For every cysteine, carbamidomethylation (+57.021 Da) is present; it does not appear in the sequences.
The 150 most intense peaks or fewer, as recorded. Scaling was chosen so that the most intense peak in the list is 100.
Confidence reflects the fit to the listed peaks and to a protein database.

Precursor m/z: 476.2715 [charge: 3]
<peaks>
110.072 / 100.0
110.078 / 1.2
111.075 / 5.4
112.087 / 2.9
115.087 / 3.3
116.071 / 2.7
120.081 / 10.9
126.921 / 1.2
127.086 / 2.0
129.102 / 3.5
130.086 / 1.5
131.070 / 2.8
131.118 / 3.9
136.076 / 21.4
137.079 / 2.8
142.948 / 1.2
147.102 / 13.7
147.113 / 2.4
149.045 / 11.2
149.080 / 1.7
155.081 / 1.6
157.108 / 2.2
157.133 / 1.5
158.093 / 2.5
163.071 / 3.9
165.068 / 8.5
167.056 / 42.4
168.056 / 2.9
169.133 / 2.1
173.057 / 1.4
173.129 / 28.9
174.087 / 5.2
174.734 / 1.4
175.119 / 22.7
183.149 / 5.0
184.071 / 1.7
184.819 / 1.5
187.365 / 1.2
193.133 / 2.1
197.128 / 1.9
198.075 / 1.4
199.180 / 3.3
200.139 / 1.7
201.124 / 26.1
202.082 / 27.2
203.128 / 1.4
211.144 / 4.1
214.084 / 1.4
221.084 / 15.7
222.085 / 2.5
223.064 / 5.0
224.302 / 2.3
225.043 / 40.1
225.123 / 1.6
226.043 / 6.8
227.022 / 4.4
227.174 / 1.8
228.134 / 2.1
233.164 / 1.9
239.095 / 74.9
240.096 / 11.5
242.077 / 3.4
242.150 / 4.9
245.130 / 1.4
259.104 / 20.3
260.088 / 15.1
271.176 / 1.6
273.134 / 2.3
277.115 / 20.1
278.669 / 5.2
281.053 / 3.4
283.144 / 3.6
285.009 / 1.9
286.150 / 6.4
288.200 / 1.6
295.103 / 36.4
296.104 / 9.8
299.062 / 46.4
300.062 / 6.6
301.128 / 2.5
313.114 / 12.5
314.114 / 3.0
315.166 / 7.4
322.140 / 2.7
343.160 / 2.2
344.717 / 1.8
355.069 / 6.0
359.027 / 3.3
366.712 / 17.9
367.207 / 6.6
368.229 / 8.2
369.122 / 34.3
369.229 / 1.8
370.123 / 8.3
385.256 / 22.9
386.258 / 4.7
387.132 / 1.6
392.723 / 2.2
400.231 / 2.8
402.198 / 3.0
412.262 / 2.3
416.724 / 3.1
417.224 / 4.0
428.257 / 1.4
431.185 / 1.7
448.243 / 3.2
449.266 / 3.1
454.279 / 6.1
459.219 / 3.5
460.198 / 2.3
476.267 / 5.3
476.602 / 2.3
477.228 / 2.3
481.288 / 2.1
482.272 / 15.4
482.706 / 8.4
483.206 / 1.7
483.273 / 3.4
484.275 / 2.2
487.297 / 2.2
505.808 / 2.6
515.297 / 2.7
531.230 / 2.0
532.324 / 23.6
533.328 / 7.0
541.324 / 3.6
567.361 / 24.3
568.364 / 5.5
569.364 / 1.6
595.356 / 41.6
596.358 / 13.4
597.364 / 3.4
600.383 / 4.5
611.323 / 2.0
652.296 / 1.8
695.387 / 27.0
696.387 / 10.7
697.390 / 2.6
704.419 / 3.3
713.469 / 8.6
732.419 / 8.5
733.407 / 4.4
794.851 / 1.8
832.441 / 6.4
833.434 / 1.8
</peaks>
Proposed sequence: (+42.01)-SRPVIHYFPIR (confidence 0.99)
Monoisotopic mass: 1425.7881 Da; Backbone bonds with an ion: 8 of 10; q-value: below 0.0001; Protein: glutathione transferase (CHLRE_17g742300v5, A0A2K3CRU8); Precursor neutral mass: 1425.793 Da
Marked peaks: y_1 175.119, y_2 288.200, y_3 385.256, y_3++ 193.133, y_4 532.324, y_5 695.387, y_6 832.441, y_6++ 416.724, b_2 286.150, b_4 482.272, b_5 595.356, b_6 732.419, b_6++ 366.712, b_7++ 448.243, y_1-H2O 157.108, y_1-NH3 158.093, y_2-NH3 271.176, y_3-NH3 368.229, y_4-NH3 515.297, a_4 454.279, a_5 567.361, a_6 704.419, parent+++ 476.267, H immonium 110.072, R-NH3 immonium 112.087, F immonium 120.081, Y immonium 136.076, H immonium 13C 111.075, Y immonium 13C 137.079, y_3 13C 386.258, parent+++ 13C 476.602, b_4 13C 483.273, b_4 13C2 484.275, y_4 13C 533.328, a_5 13C 568.364, a_5 13C2 569.364, b_5 13C 596.358, b_5 13C2 597.364, y_5 13C 696.387, y_5 13C2 697.390

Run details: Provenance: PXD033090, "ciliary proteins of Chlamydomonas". Organism of origin: Chlamydomonas reinhardtii. Recorded for this sample: strain: 21gr (CC-1690, mt+); genotype: wild type; material: cilia. The protease used was trypsin. The instrument was Q Exactive HF, and the fragmentation method was HCD.